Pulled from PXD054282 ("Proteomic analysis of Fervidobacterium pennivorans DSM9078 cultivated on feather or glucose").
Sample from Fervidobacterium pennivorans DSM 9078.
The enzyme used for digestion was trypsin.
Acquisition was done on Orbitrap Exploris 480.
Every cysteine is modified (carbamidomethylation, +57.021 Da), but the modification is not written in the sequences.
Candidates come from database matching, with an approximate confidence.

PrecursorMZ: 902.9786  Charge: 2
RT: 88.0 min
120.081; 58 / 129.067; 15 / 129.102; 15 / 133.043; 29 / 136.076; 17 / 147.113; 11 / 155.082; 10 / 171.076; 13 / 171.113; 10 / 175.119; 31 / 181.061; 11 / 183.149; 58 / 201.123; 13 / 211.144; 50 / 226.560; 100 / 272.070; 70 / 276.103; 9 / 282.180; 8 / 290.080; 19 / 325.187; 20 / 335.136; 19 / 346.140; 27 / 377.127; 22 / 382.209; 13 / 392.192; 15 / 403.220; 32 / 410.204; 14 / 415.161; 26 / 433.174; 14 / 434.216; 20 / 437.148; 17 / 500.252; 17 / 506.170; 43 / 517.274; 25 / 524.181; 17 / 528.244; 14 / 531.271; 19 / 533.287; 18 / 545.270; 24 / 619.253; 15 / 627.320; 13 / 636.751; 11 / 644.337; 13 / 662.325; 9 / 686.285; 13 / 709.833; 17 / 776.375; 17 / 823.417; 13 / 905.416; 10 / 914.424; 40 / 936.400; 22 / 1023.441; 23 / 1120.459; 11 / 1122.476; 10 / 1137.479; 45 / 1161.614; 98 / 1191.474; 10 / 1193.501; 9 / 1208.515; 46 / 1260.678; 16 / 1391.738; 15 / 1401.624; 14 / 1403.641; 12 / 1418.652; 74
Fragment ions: 147.113 (y1), 823.417 (y7), 1161.614 (y11), 1260.678 (y12), 211.144 (b2), 325.187 (b3), 382.209 (b4), 545.270 (b5), 644.337 (b6), 129.102 (y1-18), 528.244 (b5-17), 627.320 (b6-17), 183.149 (a2), 517.274 (a5), 335.136 (internal-NGY), 120.081 (immonium F), 136.076 (immonium Y)
Ranked matches:
* PLNGYVPAGISFEEALK (confidence 90%)
Mods: none
Monoisotopic mass: 1803.9407 Da
Mass error: +1.1 ppm
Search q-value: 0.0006
Protein: Urocanate hydratase (hutU, H9UEG2)
Location: 263-279
Organism: Fervidobacterium pennivorans
Order taken from the database: P1-L2, P7-I10, S11-L16